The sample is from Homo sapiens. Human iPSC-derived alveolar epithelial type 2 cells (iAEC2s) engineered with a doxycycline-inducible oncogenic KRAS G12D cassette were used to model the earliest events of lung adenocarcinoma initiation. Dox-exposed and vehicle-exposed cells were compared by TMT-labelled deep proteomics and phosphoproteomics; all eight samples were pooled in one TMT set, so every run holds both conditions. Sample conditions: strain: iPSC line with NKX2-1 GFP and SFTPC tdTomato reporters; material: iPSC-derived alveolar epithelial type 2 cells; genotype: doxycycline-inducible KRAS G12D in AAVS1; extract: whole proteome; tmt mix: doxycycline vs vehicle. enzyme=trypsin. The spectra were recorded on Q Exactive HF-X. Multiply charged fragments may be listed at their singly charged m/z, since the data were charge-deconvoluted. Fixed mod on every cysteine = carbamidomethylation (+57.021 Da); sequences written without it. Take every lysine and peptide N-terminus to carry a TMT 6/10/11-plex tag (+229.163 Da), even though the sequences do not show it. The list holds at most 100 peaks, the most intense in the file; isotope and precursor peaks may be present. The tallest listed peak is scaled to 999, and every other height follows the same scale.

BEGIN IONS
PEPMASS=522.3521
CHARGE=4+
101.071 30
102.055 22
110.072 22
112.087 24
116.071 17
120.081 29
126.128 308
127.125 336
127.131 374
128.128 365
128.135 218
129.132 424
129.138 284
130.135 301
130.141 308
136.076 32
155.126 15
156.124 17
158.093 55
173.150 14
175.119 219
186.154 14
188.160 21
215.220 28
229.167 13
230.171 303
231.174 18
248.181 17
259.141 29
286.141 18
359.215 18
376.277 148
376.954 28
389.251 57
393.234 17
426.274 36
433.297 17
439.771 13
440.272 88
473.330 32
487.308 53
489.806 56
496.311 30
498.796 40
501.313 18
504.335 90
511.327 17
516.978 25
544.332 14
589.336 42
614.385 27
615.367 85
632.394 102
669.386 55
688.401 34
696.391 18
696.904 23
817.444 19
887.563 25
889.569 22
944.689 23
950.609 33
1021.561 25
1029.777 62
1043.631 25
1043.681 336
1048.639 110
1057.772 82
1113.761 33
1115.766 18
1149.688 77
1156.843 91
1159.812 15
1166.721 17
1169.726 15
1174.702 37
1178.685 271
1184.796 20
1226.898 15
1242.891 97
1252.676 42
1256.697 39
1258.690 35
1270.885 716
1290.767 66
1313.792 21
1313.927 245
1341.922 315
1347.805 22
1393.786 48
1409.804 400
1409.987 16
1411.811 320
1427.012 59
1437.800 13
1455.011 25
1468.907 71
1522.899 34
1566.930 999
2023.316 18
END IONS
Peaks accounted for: 101.071 -> Q immonium, 126.128 -> reporter, 127.125 -> reporter, 127.131 -> reporter, 128.128 -> reporter, 128.135 -> reporter, 129.132 -> reporter, 129.138 -> reporter, 130.135 -> reporter, 130.141 -> reporter, 230.171 -> intact tag, 231.174 -> intact tag 13C, 376.277 -> y1, 487.308 -> y2-NH3, 504.335 -> y2, 614.385 -> y3-H2O, 615.367 -> y3-NH3, 632.394 -> y3, 944.689 -> b2, 1029.777 -> a3, 1057.772 -> b3, 1156.843 -> b4, 1242.891 -> a5, 1270.885 -> b5, 1313.927 -> a6, 1341.922 -> b6, 1427.012 -> a7, 1455.011 -> b7
Candidates, best first:
1. KKLVNAIQQK [very high, 99%]
Chemical formula: C84[13C]16H176N20[15N]4O22; Theoretical neutral mass: 2085.3809 Da; Mass error: -0.8 ppm; Intensity explained: 55%; Bonds covered: 8 of 9; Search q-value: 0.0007; Protein match: Apoptotic protease-activating factor 1 (APAF1, O14727); Protein positions: 130-139; Measured neutral mass: 2085.379 Da; Stretches of unproven order: K1-K2